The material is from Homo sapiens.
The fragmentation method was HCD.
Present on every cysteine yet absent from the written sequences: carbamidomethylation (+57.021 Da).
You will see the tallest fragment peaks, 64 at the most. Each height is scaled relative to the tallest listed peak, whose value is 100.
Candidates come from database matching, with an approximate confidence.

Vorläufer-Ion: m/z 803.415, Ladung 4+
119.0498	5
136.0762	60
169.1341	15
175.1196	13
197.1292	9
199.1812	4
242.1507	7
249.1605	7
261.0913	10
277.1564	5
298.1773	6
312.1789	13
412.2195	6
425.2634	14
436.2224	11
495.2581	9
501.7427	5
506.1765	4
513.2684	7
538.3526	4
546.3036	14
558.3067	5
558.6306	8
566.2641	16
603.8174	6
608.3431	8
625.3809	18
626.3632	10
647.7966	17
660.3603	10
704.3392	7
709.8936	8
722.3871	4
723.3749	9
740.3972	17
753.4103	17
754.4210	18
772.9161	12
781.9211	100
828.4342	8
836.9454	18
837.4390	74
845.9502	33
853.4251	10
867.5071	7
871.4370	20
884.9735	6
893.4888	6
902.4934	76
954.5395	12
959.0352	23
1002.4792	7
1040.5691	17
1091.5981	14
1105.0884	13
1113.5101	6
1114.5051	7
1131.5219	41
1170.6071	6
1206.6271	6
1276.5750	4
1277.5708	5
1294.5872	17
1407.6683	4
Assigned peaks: 781.92 y14++; 902.49 y16++; 837.44 y15-NH3++; 136.08 immonium Y; 1131.52 b11+; 845.95 y15++; 959.04 y17++; 871.44 b9+; 625.38 y5+; 836.95 y15-H2O++; 754.42 y6+; 740.40 b8+; 1040.57 y18++; 753.41 y13++; 1294.59 b12+; 169.13 a2+; 1091.60 y9+; 425.26 y3+; 546.30 y9++; 312.18 y2+; 175.12 y1+; 1105.09 y19++; 954.54 y8+; 772.92 y14-H2O++; 853.43 b9-H2O+; 261.09 int ME; 660.36 y11++; 197.13 b2+; 495.26 b6-H2O+; 723.37 b8-NH3+; 608.34 b7-H2O+; 709.89 y12++; 867.51 y7+; 242.15 int LQ; 1114.51 b11-NH3+; 513.27 b6+; 249.16 int YL-CO; 1002.48 b10+; 603.82 y10++; 1206.63 y10+; 1170.61 y20++; 1113.51 b11-H2O+; 893.49 y16-H2O++; 298.18 b3+; 412.22 b5+; 277.16 int YL; 1277.57 b12-NH3+; 538.35 y4+; 1276.58 b12-H2O+; 506.18 int NMME; 1407.67 b13+; 722.39 b8-H2O+
Best hit: PVTGGTINMMEYLLQGSVLDHSLESLIHR
Match confidence: 99%
Competing matches: none in contention
PTMs: none | Chemical formula: C140H228N38O44S2 | Matched intensity: 89%